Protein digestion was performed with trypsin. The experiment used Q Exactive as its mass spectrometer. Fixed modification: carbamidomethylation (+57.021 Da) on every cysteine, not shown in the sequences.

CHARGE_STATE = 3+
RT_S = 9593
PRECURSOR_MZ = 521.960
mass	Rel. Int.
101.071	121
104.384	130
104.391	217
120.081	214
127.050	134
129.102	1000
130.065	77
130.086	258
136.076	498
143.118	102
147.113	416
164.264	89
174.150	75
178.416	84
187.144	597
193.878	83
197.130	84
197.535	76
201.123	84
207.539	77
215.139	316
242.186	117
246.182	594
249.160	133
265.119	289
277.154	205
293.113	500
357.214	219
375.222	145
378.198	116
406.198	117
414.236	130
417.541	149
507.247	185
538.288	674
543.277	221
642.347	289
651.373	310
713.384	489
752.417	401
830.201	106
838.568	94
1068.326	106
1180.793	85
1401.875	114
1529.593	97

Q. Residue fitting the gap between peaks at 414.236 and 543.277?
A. The residue mass of glutamate (E) is 129.043, which matches the gap of 129.041.

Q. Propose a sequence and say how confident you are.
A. GDLKEVAVTIYEVK
P(correct): 0.99
Lower-ranked matches: none

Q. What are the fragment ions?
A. 129.102 [y1-H2O]; 130.086 [y1-NH3]; 136.076 [imm(Y)]; 147.113 [y1]; 187.144 [internal TI-CO]; 197.130 [internal TI-H2O]; 201.123 [internal VT]; 215.139 [internal TI]; 242.186 [internal LK]; 246.182 [y2]; 249.160 [internal IY-CO]; 265.119 [internal YE-CO]; 277.154 [internal IY]; 293.113 [internal YE]; 357.214 [y3-H2O]; 375.222 [y3]; 406.198 [internal IYE]; 414.236 [b4]; 507.247 [internal TIYE]; 538.288 [y4]; 543.277 [b5]; 642.347 [b6]; 651.373 [y5]; 713.384 [b7]; 752.417 [y6]

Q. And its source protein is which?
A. Receptor family ligand-binding protein (L490_1822, A0ABR4RCL6), residues 385 to 398.